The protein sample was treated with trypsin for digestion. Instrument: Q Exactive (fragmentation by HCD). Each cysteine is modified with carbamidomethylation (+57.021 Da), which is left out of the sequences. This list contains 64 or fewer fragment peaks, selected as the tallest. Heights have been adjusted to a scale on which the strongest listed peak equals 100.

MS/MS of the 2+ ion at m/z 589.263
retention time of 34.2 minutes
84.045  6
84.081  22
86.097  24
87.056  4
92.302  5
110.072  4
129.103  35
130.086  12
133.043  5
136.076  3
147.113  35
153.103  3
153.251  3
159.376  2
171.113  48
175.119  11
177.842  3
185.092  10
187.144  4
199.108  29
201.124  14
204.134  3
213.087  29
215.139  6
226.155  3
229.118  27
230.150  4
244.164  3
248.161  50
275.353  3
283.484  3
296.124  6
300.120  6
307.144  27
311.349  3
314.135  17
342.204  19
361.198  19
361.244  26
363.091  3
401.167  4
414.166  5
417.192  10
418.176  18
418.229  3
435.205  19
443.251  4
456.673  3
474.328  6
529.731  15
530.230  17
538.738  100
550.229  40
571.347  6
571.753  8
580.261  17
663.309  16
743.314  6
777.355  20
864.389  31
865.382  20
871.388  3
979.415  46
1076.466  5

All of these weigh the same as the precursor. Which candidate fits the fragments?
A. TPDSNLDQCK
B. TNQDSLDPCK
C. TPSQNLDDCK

A
Per candidate, the matched b and y ions number 15 for A, 5 for B and 7 for C.

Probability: 99%
Marked peaks: 84.045 [imm Q-NH3]; 84.081 [imm K-NH3]; 86.097 [imm L/I]; 87.056 [imm N]; 129.103 [y1-H2O]; 130.086 [y1-NH3]; 133.043 [imm C(cam)]; 147.113 [y1]; 171.113 [a2]; 185.092 [int. PD-CO]; 199.108 [b2]; 201.124 [int. LD-CO]; 213.087 [int. PD]; 229.118 [int. LD]; 296.124 [b3-H2O]; 300.120 [int. PDS]; 307.144 [y2]; 314.135 [b3]; 401.167 [b4]; 417.192 [y3-H2O]; 418.176 [y3-NH3]; 435.205 [y3]; 529.731 [y9-H2O²⁺]; 530.230 [y9-H2O²⁺ iso1]; 538.738 [y9²⁺]; 550.229 [y4]; 580.261 [prec-H2O²⁺]; 663.309 [y5]; 743.314 [b7]; 777.355 [y6]; 864.389 [y7]; 871.388 [b8]; 979.415 [y8]; 1076.466 [y9]